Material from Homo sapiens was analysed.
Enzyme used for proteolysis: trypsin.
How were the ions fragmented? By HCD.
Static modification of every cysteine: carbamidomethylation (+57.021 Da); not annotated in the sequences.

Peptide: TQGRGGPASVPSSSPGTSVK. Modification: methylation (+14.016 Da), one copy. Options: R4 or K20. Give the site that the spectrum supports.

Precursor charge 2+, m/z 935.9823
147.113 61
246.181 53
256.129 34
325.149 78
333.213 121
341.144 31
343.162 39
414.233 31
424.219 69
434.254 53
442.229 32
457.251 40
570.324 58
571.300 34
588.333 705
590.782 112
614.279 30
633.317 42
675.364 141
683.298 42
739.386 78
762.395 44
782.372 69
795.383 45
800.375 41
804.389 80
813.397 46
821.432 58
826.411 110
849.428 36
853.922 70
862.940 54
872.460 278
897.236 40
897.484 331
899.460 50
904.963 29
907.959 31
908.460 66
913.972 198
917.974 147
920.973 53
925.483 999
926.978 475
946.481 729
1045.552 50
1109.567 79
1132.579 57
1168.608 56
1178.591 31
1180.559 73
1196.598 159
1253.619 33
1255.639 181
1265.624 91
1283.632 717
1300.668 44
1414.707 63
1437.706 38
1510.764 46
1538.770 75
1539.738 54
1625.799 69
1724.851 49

Result: site R4, TQGR(me)GGPASVPSSSPGTSVK. What is seen for b10 at 925.483, y10 at 946.481 and b14 at 1283.632 fits R4 and does not fit K20.

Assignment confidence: 99%
Fragment matches: y1 147.113 | y2 246.181 | int PAS 256.129 | y3 333.213 | int SPGT 343.162 | y4 434.254 | int PGTSV 442.229 | b4 457.251 | y6-H2O 570.324 | b6 571.300 | y6 588.333 | b14-H2O(2+) 633.317 | y7 675.364 | b8 739.386 | y8 762.395 | b18-H2O(2+) 804.389 | b18(2+) 813.397 | y18(2+) 821.432 | b9 826.411 | y9 849.428 | b19-H2O(2+) 853.922 | b19(2+) 862.940 | a10 897.484 | b10-NH3 908.460 | b10 925.483 | p-H2O(2+) 926.978 | y10 946.481 | y11 1045.552 | b12 1109.567 | y12 1132.579 | a13 1168.608 | b13-H2O 1178.591 | b13 1196.598 | a14 1255.639 | b14-H2O 1265.624 | b14 1283.632 | y14 1300.668 | y16 1414.707 | b16 1437.706 | a17 1510.764 | b17 1538.770 | b18 1625.799 | b19 1724.851